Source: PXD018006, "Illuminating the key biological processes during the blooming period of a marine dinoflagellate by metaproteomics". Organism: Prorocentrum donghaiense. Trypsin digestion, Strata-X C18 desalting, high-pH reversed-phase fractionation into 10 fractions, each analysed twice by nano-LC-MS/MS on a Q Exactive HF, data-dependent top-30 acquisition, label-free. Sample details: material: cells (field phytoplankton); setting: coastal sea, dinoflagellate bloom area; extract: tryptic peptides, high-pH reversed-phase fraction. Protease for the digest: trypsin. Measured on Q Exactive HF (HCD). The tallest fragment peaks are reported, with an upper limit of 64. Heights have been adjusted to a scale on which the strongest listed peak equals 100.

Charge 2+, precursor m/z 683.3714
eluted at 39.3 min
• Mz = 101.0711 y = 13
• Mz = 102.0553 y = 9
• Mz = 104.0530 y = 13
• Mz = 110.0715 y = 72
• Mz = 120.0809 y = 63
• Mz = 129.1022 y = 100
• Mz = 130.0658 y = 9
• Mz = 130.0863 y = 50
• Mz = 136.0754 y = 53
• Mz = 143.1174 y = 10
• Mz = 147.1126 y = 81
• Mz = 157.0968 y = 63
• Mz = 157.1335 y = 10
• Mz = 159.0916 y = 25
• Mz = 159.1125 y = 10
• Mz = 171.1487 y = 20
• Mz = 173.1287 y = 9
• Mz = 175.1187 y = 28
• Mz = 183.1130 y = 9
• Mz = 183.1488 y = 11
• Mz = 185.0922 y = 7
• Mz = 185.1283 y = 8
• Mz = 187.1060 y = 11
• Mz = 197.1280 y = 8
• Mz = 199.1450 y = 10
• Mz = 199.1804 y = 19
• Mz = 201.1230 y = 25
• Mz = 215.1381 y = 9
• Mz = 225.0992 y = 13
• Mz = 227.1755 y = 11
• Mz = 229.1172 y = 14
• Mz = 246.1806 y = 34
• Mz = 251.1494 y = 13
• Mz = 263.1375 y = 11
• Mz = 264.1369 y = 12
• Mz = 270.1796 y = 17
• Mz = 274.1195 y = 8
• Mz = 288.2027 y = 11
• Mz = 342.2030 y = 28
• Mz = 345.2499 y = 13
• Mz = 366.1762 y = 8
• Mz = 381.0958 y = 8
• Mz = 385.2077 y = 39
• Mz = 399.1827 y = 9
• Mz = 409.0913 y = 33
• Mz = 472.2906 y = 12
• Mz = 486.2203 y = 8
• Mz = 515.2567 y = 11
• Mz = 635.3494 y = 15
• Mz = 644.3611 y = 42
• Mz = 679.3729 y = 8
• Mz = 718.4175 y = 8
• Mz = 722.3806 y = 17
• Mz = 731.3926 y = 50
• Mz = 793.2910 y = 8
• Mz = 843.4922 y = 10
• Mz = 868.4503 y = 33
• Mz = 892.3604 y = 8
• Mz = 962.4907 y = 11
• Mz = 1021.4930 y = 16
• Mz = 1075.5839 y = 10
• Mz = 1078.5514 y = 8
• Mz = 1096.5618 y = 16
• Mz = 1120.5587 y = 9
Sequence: [Carbamyl]-LIDLHSPSDVVK (strong)
Modifications: carbamylation on the N-terminus; Chemical formula: C60H100N16O20; Theoretical neutral mass: 1364.7300 Da; Precursor mass error: -1.3 ppm; Explained intensity: 61%; Backbone bonds with an ion: 9 of 11; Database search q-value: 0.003; Protein match: Small ribosomal subunit protein uS10 domain-containing protein (PCOR1329_LOCUS51126, A0ABN9US01); Observed mass: 1364.728 Da
Fragment ions: 147.1126 [y1 +K]; 246.1806 [y2 +V]; 345.2499 [y3 +V]; 644.3611 [y6 +PSD]; 731.3926 [y7 +S]; 868.4503 [y8 +H]; 1096.5618 [y10 +DL]; 157.0968 [b1 +[Carbamyl]-L]; 270.1796 [b2 +I]; 385.2077 [b3 +D]; 635.3494 [b5 +LH]; 722.3806 [b6 +S]; 1021.4930 [b9 +PSD]; 1120.5587 [b10 +V]; 130.0863 [y1-NH3]; 1078.5514 [y10-H2O]; 129.1022 [a1]; 171.1487 [int(VV-CO)]; 185.0922 [int(SP)]; 199.1450 [int(VV)]; 201.1230 [int(ID-CO)]; 225.0992 [int(HS)]; 229.1172 [int(ID)]; 251.1494 [int(LH)]; 342.2030 [int(IDL)]; 366.1762 [int(DLH)]; 110.0715 [imm. H]